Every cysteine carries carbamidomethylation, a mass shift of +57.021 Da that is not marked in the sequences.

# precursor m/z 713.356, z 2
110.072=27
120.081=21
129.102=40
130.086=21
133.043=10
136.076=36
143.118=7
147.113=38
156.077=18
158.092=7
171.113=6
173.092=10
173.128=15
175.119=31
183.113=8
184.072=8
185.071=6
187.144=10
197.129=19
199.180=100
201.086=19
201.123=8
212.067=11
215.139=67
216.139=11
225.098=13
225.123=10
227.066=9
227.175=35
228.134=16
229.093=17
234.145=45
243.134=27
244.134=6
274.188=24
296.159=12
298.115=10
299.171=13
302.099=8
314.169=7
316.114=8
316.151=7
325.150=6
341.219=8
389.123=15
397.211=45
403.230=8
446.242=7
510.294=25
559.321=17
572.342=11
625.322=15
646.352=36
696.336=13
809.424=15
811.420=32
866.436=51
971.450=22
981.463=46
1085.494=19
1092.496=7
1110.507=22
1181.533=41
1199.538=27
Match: ILNNCVSDIYSK (confidence 0.50); IINNCVSDIYSK (confidence 0.50)
The sequence fits with Ile and with Leu.
Precursor neutral mass: 1424.697 Da
Peaks accounted for (top candidate):
| m/z | ion |
|---|---|
| 129.102 | y1-H2O |
| 130.086 | y1-NH3 |
| 133.043 | imm(C(cam)) |
| 136.076 | imm(Y) |
| 147.113 | y1 |
| 199.180 | a2 |
| 227.175 | b2 |
| 234.145 | y2 |
| 316.151 | int(SDI) |
| 341.219 | b3 |
| 389.123 | int(NNC) |
| 397.211 | y3 |
| 510.294 | y4 |
| 625.322 | y5 |
| 811.420 | y7 |
| 971.450 | y8 |
| 1085.494 | y9 |
| 1181.533 | y10-H2O |
| 1199.538 | y10 |

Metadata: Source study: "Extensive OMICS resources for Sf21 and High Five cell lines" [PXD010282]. Species in the dataset: Spodoptera frugiperda and Trichoplusia ni. The sample: strain: Sf21; material: cells; extract: tryptic peptides, high pH reversed-phase prefractionated; method: MaxQuant Andromeda peak list, HCD FTMS. Proteolysis was carried out with trypsin. The peak lists were processed by MaxQuant, which moves fragments of known charge to their 1+ m/z.